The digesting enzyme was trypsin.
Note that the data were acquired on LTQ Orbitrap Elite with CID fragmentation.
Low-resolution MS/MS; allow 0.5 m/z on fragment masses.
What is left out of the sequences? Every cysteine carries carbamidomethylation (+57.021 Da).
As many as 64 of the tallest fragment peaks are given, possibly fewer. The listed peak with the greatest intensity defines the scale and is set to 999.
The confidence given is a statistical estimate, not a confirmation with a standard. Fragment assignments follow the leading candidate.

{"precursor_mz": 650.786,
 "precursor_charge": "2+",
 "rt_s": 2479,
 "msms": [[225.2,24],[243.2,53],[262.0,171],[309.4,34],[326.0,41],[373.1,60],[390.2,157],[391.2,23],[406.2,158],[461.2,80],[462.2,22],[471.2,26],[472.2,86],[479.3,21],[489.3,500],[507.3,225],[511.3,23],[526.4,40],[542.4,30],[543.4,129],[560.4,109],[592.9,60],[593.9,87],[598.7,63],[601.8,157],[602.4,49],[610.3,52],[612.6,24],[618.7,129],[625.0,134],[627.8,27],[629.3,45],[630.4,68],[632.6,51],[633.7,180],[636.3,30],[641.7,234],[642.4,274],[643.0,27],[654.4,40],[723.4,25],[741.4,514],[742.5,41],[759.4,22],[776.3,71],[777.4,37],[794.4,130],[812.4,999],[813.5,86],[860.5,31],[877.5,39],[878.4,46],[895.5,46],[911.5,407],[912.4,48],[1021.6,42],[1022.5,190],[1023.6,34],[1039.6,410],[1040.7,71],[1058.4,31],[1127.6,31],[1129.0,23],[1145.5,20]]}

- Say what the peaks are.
  y2 +SH at 243.2, y3 +Y at 406.2, y4 +T at 507.3, y5 +F at 654.4, y6 +S at 741.4, y7 +A at 812.4, y8 +V at 911.5, y9 +Q at 1039.6, y10^2+ +M[+15.9949] at 593.9, b2 +NM[+15.9949] at 262.0, b3 +Q at 390.2, b4 +V at 489.3, b5 +A at 560.4, b7 +SF at 794.4, b8 +T at 895.5, b9 +Y at 1058.4, b10 +S at 1145.5, y2-18 at 225.2, y5-18 at 636.3, y6-18 at 723.4, y9-18 at 1021.6, y9-17 at 1022.5, b3-17 at 373.1, b4-17 at 472.2, b5-18 at 542.4, b6-18 at 629.3, b6-17 at 630.4, b8-18 at 877.5, b8-17 at 878.4, b10-18 at 1127.6, a4 at 461.2, precursor-18^2+ at 641.7, b3 iso1 at 391.2, y6 iso1 at 742.5, y7 iso1 at 813.5, y8 iso1 at 912.4, y9-17 iso1 at 1023.6, y9 iso1 at 1040.7

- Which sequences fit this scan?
  NM[+15.9949]QVASFTYSH [confident, 99%]

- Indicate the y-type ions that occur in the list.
  y2, y3, y4, y5, y6, y7, y8, y9 and y10.

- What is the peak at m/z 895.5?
  That's b8 at m/z 895.5, in other words the first 8 residues (NMQVASFT), charge 1+.

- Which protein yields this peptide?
  Vitellogenin (vtg1, Q92093), residues 580 to 590; the same sequence is also encoded elsewhere (other genes: 33).

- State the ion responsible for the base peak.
  Peak at m/z 812.4, assigned y7: the last 7 residues (ASFTYSH), charge 1+.